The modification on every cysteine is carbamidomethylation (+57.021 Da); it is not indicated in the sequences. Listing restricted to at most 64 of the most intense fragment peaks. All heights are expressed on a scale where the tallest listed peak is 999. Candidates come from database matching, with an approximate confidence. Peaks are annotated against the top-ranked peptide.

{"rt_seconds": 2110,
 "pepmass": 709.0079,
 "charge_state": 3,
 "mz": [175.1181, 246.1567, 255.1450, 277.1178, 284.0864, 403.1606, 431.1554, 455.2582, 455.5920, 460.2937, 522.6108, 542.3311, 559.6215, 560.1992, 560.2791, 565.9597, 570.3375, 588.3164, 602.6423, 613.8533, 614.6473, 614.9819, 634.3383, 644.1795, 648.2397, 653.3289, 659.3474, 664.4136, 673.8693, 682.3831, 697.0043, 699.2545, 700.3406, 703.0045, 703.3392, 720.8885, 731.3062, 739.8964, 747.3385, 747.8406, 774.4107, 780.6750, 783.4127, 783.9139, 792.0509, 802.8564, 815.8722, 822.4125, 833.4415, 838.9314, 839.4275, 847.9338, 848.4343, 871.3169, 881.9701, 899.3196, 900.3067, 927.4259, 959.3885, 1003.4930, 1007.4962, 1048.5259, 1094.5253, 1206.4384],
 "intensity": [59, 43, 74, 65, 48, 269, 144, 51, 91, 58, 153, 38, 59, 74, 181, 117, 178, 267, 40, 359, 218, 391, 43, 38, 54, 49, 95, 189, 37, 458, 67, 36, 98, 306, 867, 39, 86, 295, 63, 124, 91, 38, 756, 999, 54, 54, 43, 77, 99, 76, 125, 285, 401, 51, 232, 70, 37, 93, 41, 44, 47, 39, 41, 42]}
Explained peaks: y(1) (175.12), y(2)-NH3 (255.15), internal FE (277.12), b(3) (284.09), a(4) (403.16), b(4) (431.16), y(8)²⁺ (460.29), b(5) (560.20), y(10)²⁺ (570.34), y(11)²⁺ (613.85), y(16)³⁺ (614.65), y(16)³⁺ iso1 (614.98), y(6) (664.41), y(12)-NH3²⁺ (673.87), y(12)²⁺ (682.38), precursor-H2O³⁺ (703.00), precursor-NH3³⁺ (703.34), b(13)²⁺ (731.31), y(13)²⁺ (739.90), y(14)-H2O²⁺ (774.41), y(14)²⁺ (783.41), y(14)²⁺ iso1 (783.91), y(15)-H2O²⁺ (838.93), y(15)-NH3²⁺ (839.43), y(15)²⁺ (847.93), y(15)²⁺ iso1 (848.43), a(8) (871.32), b(8) (899.32), b(17)²⁺ (927.43), y(18)²⁺ (1007.50), b(11) (1206.44)
Top candidate: (pyro)-QGDFESDHSGYVRPVPVPR, 99%
PTMs: cyclisation to pyroglutamate on the N-terminus
Formula: C94H137N27O30
Mass error: -0.3 ppm
Bond coverage: 12 of 18
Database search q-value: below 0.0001
Organism: Homo sapiens

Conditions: Sample: Homo sapiens. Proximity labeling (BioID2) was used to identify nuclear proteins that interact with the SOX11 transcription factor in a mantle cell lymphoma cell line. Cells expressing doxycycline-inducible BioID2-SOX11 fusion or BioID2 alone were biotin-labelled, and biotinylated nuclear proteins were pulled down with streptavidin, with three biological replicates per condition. Experimental condition: strain: JVM2; material: nuclear protein extract; genotype: BioID2 only (control); treatment: doxycycline 0.1 ug/mL and biotin 50 uM; time: 24 h; extract: streptavidin pull-down of biotinylated proteins. The enzyme used for digestion was trypsin. Tandem mass spectra were obtained on Orbitrap Fusion Lumos by means of HCD fragmentation.